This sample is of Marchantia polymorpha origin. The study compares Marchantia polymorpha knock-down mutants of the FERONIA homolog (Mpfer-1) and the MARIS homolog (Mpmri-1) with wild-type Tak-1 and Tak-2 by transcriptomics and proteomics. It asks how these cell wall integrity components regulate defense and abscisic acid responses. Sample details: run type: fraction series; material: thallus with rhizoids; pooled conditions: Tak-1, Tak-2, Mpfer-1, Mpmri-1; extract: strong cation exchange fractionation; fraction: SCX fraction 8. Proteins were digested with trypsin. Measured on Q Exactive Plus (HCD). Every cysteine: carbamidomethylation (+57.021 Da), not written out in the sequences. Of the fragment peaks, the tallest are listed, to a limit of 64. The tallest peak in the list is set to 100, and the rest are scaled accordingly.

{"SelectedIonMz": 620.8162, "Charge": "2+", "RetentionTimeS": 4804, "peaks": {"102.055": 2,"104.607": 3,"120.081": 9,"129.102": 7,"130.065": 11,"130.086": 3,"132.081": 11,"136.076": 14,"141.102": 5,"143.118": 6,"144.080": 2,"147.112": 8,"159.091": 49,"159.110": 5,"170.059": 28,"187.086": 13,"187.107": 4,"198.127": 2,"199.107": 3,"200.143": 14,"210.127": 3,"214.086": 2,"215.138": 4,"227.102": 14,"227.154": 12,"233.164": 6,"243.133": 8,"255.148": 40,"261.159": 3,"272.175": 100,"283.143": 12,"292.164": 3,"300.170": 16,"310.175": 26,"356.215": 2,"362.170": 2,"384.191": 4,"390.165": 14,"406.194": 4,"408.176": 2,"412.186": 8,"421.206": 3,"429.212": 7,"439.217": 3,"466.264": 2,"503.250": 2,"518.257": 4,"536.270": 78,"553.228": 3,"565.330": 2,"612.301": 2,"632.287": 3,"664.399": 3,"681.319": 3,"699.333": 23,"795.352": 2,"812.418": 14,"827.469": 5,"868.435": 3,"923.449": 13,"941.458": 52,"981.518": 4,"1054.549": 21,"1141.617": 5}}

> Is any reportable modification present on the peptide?
No, there is none to report.

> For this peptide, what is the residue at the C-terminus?
The residue is lysine (K).

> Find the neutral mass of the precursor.
Subtract 1.00728 from the m/z and multiply the result by 2: 1239.618 Da.

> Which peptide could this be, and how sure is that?
1. WIELYPEYK: 99%

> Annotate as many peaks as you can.
102.055 [Imm-E], 129.102 [y1-H2O], 130.086 [y1-NH3], 136.076 [Imm-Y], 147.112 [y1], 159.091 [Imm-W], 199.107 [int(PE-CO)], 215.138 [int(IE-CO)], 227.102 [int(PE)], 243.133 [int(IE)], 272.175 [a2], 292.164 [y2-H2O], 300.170 [b2], 310.175 [y2], 356.215 [int(IEL)], 390.165 [int(YPE)], 406.194 [int(ELY)], 421.206 [y3-H2O], 429.212 [b3], 439.217 [y3], 503.250 [int(ELYP)], 518.257 [y4-H2O], 536.270 [y4], 553.228 [int(YPEY)], 612.301 [precursor-NH3^2], 681.319 [y5-H2O], 699.333 [y5], 812.418 [y6], 923.449 [y7-H2O], 941.458 [y7], 1054.549 [y8]
Probable second peptide in the scan: VSGGLYVVTAFK/2 at m/z 620.85, with 187.107 [b2], 466.264 [y4], 565.330 [y5], 664.399 [y6], 827.469 [y7], 1141.617 [y11]